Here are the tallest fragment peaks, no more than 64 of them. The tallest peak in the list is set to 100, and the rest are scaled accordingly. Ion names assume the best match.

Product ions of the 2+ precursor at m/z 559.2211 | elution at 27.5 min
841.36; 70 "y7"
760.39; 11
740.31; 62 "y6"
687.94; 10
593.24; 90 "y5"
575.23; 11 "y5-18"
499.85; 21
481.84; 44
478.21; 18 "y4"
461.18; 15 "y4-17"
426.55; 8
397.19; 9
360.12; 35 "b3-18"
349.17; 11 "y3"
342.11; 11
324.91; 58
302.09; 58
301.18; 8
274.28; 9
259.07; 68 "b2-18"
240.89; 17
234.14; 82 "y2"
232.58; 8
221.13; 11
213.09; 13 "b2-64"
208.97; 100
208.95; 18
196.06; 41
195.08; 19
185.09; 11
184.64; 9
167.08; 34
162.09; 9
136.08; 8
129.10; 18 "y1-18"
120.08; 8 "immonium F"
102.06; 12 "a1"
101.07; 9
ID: EM[+15.9949]TFDEDSK 0.99
Mods: oxidation on M2; Precursor mass error: -0.4 ppm; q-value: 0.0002; Neutral mass: 1116.428 Da

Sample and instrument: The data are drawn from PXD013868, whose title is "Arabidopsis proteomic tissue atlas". The sample analysed here came from Arabidopsis thaliana. Protease used: trypsin. MS2 spectra: HCD, acquired on Q Exactive HF.